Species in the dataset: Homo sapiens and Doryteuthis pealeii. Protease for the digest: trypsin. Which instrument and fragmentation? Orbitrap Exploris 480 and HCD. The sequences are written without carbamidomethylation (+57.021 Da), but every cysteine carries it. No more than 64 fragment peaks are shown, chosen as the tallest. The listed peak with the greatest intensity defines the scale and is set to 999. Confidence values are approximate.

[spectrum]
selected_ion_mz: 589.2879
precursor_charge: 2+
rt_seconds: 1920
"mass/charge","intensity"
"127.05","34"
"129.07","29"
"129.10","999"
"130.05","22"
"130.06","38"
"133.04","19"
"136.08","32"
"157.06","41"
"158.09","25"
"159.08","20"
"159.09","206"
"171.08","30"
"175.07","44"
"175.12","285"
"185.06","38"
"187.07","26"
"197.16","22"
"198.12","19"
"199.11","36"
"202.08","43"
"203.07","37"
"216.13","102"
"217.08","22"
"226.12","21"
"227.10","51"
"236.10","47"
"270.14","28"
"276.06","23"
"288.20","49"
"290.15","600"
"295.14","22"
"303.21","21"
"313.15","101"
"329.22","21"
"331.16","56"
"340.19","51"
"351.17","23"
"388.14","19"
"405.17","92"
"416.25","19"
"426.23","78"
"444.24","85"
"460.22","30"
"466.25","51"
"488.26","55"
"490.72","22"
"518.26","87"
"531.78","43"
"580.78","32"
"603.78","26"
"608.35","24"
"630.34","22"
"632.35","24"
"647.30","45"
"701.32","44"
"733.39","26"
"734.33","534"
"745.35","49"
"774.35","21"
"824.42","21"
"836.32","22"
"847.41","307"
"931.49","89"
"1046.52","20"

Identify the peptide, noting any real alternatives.
DSKISELDDR
Confidence in the match: almost certain, 99%

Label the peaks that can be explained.
158.09,y1-NH3
175.07,a2
175.12,y1
185.06,b2-H2O
198.12,internal SK-H2O
203.07,b2
216.13,internal SK
217.08,internal SE
290.15,y2
313.15,b3-H2O
329.22,internal SKI
331.16,b3
388.14,y3-NH3
405.17,y3
416.25,a4
426.23,b4-H2O
444.24,b4
488.26,y8++
518.26,y4
531.78,y9++
647.30,y5
734.33,y6
847.41,y7

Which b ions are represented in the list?
b2, b3 and b4.